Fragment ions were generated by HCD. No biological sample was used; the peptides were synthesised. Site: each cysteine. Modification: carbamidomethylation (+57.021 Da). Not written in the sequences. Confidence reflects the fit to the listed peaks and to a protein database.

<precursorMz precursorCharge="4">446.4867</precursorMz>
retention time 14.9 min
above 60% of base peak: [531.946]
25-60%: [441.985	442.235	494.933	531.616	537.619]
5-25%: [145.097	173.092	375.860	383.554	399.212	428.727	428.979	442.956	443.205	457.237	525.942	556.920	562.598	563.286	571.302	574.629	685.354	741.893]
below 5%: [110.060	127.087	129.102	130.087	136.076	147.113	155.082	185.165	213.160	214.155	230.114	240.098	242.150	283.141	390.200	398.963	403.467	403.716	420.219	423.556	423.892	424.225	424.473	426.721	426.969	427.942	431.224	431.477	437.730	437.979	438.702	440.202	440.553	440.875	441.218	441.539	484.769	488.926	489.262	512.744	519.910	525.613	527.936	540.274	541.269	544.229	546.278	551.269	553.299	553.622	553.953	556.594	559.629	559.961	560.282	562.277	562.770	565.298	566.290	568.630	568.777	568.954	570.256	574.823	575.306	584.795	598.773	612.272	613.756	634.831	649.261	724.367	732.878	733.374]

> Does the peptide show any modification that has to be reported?
No, none.

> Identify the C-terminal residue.
That is lysine (K).

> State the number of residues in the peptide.
Length: 15 residues.

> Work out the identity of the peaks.
147.113	y1 +K
484.769	y8++
553.299	y9++ +H
634.831	y10++ +Y
423.556	y10+++
685.354	y11++ +T
457.237	y11+++
741.893	y12++ +L
494.933	y12+++
537.619	y13+++ +Q
403.467	y13++++
571.302	y14+++ +T
428.727	y14++++
173.092	b2 +AT
546.278	b14+++
129.102	y1-H2O
130.087	y1-NH3
733.374	y12-NH3++
155.082	b2-H2O
283.141	b3-H2O
145.097	a2
441.985	precursor-H2O++++
442.235	precursor-NH3++++
136.076	imm Y
403.716	y13++++ isotope
423.892	y10+++ isotope
428.979	y14++++ isotope

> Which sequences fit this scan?
ATQLTYHQRIHTGEK (99%)